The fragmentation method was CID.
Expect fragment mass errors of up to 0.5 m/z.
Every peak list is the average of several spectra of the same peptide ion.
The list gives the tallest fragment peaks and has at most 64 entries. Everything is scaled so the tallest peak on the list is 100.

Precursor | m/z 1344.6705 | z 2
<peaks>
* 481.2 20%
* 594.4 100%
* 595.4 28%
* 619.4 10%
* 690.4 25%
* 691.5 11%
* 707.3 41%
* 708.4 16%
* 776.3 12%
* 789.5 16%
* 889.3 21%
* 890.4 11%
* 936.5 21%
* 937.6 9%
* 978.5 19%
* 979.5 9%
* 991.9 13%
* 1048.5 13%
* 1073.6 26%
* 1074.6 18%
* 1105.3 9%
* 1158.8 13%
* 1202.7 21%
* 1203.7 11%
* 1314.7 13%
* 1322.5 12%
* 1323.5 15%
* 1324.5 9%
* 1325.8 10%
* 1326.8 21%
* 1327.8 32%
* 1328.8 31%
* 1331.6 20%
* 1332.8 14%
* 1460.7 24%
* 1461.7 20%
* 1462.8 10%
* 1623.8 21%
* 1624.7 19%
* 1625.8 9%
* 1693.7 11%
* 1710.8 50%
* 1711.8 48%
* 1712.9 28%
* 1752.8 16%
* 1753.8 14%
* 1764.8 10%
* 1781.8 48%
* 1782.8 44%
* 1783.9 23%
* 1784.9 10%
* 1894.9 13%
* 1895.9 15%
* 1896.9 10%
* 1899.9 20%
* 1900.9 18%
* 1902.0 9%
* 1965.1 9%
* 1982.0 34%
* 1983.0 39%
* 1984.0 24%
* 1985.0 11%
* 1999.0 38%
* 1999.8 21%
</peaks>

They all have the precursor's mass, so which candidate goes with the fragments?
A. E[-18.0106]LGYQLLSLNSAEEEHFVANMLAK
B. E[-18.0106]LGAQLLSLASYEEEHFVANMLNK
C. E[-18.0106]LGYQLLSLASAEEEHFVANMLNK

Option B. How many b and y ions match? 1 for A, 22 for B and 12 for C.

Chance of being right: 0.99
Fragment ions:
481.2,b(5)
594.4,b(6)
595.4,b(6) isotope
619.4,y(5)
690.4,y(6) or b(7)-NH3
707.3,b(7)
708.4,b(7) isotope
789.5,y(7)
936.5,y(8)
937.6,y(8) isotope
978.5,b(10)
979.5,b(10) isotope
1048.5,b(11)-NH3 or y(18)++
1073.6,y(9)
1074.6,y(9) isotope
1202.7,y(10)
1203.7,y(10) isotope
1314.7,y(11)-NH3
1331.6,y(11)
1460.7,y(12)
1461.7,y(12) isotope
1623.8,y(13)
1624.7,y(13) isotope
1710.8,y(14)
1711.8,y(14) isotope
1752.8,b(16)
1753.8,b(16) isotope
1764.8,y(15)-NH3
1781.8,y(15)
1782.8,y(15) isotope
1894.9,y(16)
1895.9,y(16) isotope
1899.9,b(17)
1900.9,b(17) isotope
1982.0,y(17)
1983.0,y(17) isotope
1999.0,b(18)
1999.8,b(18) isotope